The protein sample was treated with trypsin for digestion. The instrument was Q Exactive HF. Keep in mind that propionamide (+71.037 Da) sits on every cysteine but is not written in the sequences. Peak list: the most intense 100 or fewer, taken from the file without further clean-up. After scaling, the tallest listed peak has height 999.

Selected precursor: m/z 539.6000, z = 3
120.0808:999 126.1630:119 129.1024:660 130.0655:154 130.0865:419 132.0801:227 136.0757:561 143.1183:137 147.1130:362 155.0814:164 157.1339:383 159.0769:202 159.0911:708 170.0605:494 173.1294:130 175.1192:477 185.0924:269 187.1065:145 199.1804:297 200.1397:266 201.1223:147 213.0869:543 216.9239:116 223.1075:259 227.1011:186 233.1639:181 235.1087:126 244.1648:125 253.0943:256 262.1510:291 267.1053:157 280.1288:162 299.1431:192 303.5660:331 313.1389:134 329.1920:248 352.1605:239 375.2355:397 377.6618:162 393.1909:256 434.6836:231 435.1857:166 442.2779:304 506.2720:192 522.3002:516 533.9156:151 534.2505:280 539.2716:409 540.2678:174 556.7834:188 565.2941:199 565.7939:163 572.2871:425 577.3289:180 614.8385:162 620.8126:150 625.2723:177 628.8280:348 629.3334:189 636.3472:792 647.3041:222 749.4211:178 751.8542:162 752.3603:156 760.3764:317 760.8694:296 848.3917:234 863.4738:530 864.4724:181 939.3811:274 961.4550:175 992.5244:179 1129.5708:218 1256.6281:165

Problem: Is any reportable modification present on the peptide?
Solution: The answer is no.

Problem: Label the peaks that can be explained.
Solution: 120.08 = immonium F | 175.12 = y1 | 185.09 = a2 | 213.09 = b2 | 262.15 = y2 | 313.14 = b5 2+ | 375.24 = y3 | 377.66 = b6 2+ | 434.68 = b7 2+ | 435.19 = b7 2+ M+1 | 522.30 = y4 | 556.78 = y9-NH3 2+ | 565.29 = y9 2+ | 565.79 = y9 2+ M+1 | 620.81 = y10-NH3 2+ | 625.27 = b5 | 636.35 = y5 | 751.85 = y12-NH3 2+ | 752.36 = y12-NH3 2+ M+1 | 760.38 = y12 2+ | 863.47 = y7 | 864.47 = y7 M+1 | 992.52 = y8 | 1129.57 = y9

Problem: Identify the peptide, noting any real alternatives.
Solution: PDFQHENLNFLSR, secure

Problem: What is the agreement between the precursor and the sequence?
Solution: +2.4 ppm, based on a calculated m/z of 539.5987.

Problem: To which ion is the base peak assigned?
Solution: The annotation at m/z 120.0808 is immonium F, which stands for the immonium ion of phenylalanine.

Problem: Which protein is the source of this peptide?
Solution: Peroxisomal acyl-coenzyme A oxidase 1 (ACOX1, Q3SZP5), residues 44 to 56.

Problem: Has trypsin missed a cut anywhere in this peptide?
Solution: Missed cleavages: none.